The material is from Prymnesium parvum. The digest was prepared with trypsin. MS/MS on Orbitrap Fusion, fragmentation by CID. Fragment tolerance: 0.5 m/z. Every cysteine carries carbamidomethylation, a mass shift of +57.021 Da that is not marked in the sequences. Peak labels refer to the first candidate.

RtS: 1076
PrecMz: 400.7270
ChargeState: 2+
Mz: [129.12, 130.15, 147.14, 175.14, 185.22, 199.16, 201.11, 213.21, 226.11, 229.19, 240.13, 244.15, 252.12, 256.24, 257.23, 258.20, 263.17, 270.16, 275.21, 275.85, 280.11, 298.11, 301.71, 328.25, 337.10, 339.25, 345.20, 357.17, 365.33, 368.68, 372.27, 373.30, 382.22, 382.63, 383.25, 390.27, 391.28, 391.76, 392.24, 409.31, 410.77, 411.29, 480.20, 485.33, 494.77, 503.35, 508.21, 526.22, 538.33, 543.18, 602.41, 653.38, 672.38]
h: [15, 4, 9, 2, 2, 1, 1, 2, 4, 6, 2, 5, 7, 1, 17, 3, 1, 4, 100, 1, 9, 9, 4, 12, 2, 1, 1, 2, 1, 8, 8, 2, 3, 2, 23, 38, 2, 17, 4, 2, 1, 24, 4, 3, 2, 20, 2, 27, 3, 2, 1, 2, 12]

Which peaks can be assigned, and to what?
y1-H2O (129.12), y1 (147.14), y4²⁺ (252.12), y2-H2O (257.23), a3 (270.16), y2 (275.21), b3-H2O (280.11), b3 (298.11), y5²⁺ (301.71), y3-H2O (372.27), a4 (383.25), y3 (390.27), y3+i (391.28), precursor-H2O²⁺ (391.76), b4 (411.29), y4-H2O (485.33), y4 (503.35), b5 (526.22), y6-NH3 (672.38)

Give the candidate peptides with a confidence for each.
[Gln->pyro-Glu]-QSVIDKK
P(correct): 0.99
Other contenders: none close

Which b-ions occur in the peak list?
b3, b4 and b5.